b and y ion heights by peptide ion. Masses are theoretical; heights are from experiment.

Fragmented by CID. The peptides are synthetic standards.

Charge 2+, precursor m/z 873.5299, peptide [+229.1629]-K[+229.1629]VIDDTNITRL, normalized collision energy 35
389.251 20 y3
502.335 20 y4
515.321 30 b5^2+
565.845 10 b6^2+
587.428 190 b1
616.378 20 y5
622.866 140 b7^2+
679.408 80 b8^2+
686.497 90 b2
717.425 999 y6
729.932 40 b9^2+
799.581 170 b3
807.983 280 b10^2+
832.452 659 y7
914.608 779 b4
947.479 60 y8
1029.635 939 b5
1060.563 60 y9
1130.682 20 b6
1159.632 100 y10
1244.725 40 b7
1357.809 30 b8
1458.857 10 b9

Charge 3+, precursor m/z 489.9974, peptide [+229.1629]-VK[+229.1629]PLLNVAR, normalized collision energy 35
175.119 150 y1
230.137 240 y4^2+
329.239 280 b1
343.221 20 y6^2+
343.752 330 b2^2+
345.224 20 y3
391.748 30 y7^2+
448.820 220 b4^2+
459.267 40 y4
505.362 190 b5^2+
562.384 999 b6^2+
570.377 380 y8^2+
572.352 60 y5
611.918 420 b7^2+
647.437 519 b8^2+
685.436 20 y6
686.497 30 b2
782.488 260 y7
783.549 80 b3

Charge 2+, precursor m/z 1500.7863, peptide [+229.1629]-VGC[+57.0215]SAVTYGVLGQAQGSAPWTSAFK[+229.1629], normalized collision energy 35
523.344 100 y2
546.291 50 b3
594.381 70 y3
633.323 90 b4
681.413 120 y4
704.360 230 b5
782.461 170 y5
803.428 350 b6
804.423 60 y13^2+
904.476 210 b7
968.540 50 y6
1049.052 40 y18^2+
1065.593 999 y7
1067.539 260 b8
1124.561 340 b9
1136.630 220 y8
1149.110 20 y20^2+
1184.629 10 y21^2+
1223.662 539 y9
1228.145 10 y22^2+
1280.684 390 y10
1308.160 30 y23^2+
1336.713 420 b11
1393.735 110 b12
1408.742 140 y11
1479.779 160 y12
1521.793 160 b13
1592.830 150 b14
1607.838 60 y13
1664.859 380 y14
1720.889 210 b15
1777.943 300 y15
1864.943 140 b17
1877.012 50 y16
1934.033 220 y17
1935.980 350 b18

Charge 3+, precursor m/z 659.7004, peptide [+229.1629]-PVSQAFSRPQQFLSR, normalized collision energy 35
262.151 21 y2
375.235 42 y3
426.291 146 b2
438.240 104 y7^2+
513.323 83 b3
516.291 42 y8^2+
522.303 83 y4
551.814 375 b8^2+
559.807 83 y9^2+
600.340 42 b9^2+
633.341 166 y10^2+
641.382 333 b4
650.362 270 y5
664.370 42 b10^2+
668.860 62 y11^2+
712.419 375 b5
728.399 416 b11^2+
732.889 146 y12^2+
776.405 375 y13^2+
778.421 62 y6
801.933 708 b12^2+
825.939 187 y14^2+
858.475 541 b13^2+
859.488 270 b6
875.473 999 y7
901.991 833 b14^2+
946.520 83 b7
1102.621 62 b8

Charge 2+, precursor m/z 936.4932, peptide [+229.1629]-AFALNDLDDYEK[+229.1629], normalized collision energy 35
301.207 120 b1
376.276 260 y1
448.276 280 b2
505.318 110 y2
506.263 10 y6^2+
519.313 340 b3
632.397 230 b4
668.382 999 y3
746.440 190 b5
783.409 659 y4
786.393 10 y11^2+
861.467 949 b6
898.436 150 y5
974.551 110 b7
1011.520 749 y6
1089.578 529 b8
1126.547 180 y7
1204.605 699 b9
1240.589 310 y8
1353.674 220 y9
1367.668 70 b10
1424.711 180 y10
1496.711 150 b11
1571.779 140 y11

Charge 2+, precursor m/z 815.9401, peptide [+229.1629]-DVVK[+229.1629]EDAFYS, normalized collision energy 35
345.197 100 b1
416.182 20 y3
444.266 50 b2
487.219 10 y4
515.321 90 b5^2+
543.334 50 b3
544.777 20 y7^2+
572.834 959 b6^2+
594.311 20 y8^2+
602.246 20 y5
608.353 400 b7^2+
681.887 999 b8^2+
731.288 30 y6
763.419 809 b9^2+
900.592 30 b4
1029.635 10 b5
1088.546 50 y7
1144.661 20 b6
1187.615 40 y8
1215.698 20 b7
1286.683 60 y9
1362.767 10 b8

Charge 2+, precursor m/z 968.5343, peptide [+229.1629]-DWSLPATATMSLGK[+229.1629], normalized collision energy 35
345.197 120 b1
376.276 40 y1
433.297 80 y2
531.276 100 b2
546.381 40 y3
618.308 350 b3
633.413 100 y4
659.884 10 y11^2+
703.400 180 y12^2+
731.393 410 b4
764.454 70 y5
828.445 30 b5
865.501 110 y6
899.482 60 b6
936.539 190 y7
1000.530 40 b7
1037.586 80 y8
1071.567 40 b8
1108.623 50 y9
1172.615 30 b9
1205.676 999 y10
1303.655 20 b10
1318.760 90 y11
1390.687 30 b11
1405.792 90 y12
1503.771 20 b12
1560.793 20 b13
1591.872 70 y13

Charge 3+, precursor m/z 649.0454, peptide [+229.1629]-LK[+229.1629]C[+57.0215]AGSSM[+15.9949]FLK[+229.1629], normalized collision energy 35
188.642 18 y1^2+
343.254 109 b1
350.760 145 b2^2+
376.276 963 y1
430.775 400 b3^2+
435.751 36 y5^2+
466.294 563 b4^2+
479.267 36 y6^2+
489.360 745 y2
494.804 472 b5^2+
538.320 999 b6^2+
543.297 18 y8^2+
581.836 944 b7^2+
623.312 818 y9^2+
636.428 890 y3
655.354 291 b8^2+
700.512 91 b2
728.888 818 b9^2+
783.464 164 y4
785.430 509 b10^2+
801.941 272 y10^2+
860.543 36 b3
870.496 145 y5
931.580 54 b4
957.528 54 y6
988.601 91 b5
1014.549 109 y7
1075.633 91 b6
1085.586 36 y8
1162.665 36 b7
1245.617 36 y9
1569.853 18 b10

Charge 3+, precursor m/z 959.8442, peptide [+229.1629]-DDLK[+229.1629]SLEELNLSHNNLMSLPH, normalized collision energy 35
345.197 79 b1
366.214 13 y3
453.246 39 y4
460.224 79 b2
465.787 13 b4^2+
509.303 26 b5^2+
565.845 66 b6^2+
584.286 26 y5
630.366 53 b7^2+
694.887 171 b8^2+
697.370 26 y6
751.429 118 b9^2+
808.451 381 b10^2+
809.904 276 y14^2+
811.413 39 y7
864.993 105 b11^2+
874.425 39 y15^2+
908.509 302 b12^2+
925.456 66 y8
930.566 66 b4
977.038 105 b13^2+
1017.598 13 b5
1034.060 171 b14^2+
1062.515 66 y9
1091.081 145 b15^2+
1130.682 39 b6
1147.623 289 b16^2+
1149.547 118 y10
1209.654 105 y19^2+
1213.144 460 b17^2+
1256.660 223 b18^2+
1259.725 39 b7
1262.631 53 y11
1267.168 66 y20^2+
1313.202 999 b19^2+
1361.728 171 b20^2+
1376.674 39 y12
1388.767 39 b8
1489.758 26 y13
1501.851 26 b9
1615.894 39 b10
1728.978 26 b11

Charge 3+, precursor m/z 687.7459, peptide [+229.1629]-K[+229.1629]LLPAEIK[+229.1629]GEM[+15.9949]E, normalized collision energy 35
294.218 120 b1^2+
295.096 60 y2
350.760 450 b2^2+
407.302 999 b3^2+
455.828 20 b4^2+
476.255 10 y6^2+
481.160 30 y4
491.347 90 b5^2+
540.776 20 y7^2+
555.868 370 b6^2+
587.428 60 b1
612.410 180 b7^2+
624.821 170 y9^2+
700.512 50 b2
791.039 450 b8^2+
813.596 240 b3
819.550 80 b9^2+
838.418 100 y5
884.071 180 b10^2+
951.502 140 y6
957.589 20 b11^2+
981.686 20 b5
1080.544 40 y7
1110.729 30 b6
1151.582 10 y8
1223.813 10 b7
1248.634 330 y9
1361.718 10 y10

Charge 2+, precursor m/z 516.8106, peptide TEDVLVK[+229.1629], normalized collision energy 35
231.098 70 b2
344.252 20 y4^2+
346.124 130 b3
376.276 999 y1
401.765 50 y5^2+
445.193 390 b4
466.287 10 y6^2+
475.344 879 y2
558.277 470 b5
588.428 639 y3
657.345 549 b6
687.497 70 y4
802.524 160 y5

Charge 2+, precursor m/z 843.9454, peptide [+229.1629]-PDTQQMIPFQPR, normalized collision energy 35
272.172 53 y2
400.230 42 y3
442.250 553 b2
444.742 21 y7^2+
543.298 128 b3
547.299 42 y4
572.800 21 y9^2+
644.352 999 y5
671.356 138 b4
757.436 202 y6
799.415 361 b5
888.476 138 y7
930.455 574 b6
1016.535 191 y8
1043.539 935 b7
1144.593 128 y9
1245.641 744 y10
1287.661 53 b9
1360.668 32 y11
1415.719 138 b10
1512.772 64 b11

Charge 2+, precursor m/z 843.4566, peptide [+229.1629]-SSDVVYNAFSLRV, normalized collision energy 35
317.202 77 b1
404.234 51 b2
474.303 51 y4
519.261 999 b3
618.330 282 b4
621.372 51 y5
692.409 77 y6
717.398 435 b5
784.917 282 b12^2+
806.452 128 y7
880.461 154 b6
969.515 282 y8
994.504 154 b7
1065.541 205 b8
1068.584 333 y9
1167.652 768 y10
1212.610 102 b9
1282.679 102 y11
1299.642 51 b10
1369.711 102 y12

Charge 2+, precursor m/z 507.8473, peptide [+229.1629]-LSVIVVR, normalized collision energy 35
175.119 340 y1
274.187 30 y2
336.724 10 y6^2+
343.254 230 b1
373.256 80 y3
430.286 130 b2
486.340 230 y4
529.355 270 b3
585.408 100 y5
642.439 679 b4
672.440 559 y6
741.507 999 b5
840.576 480 b6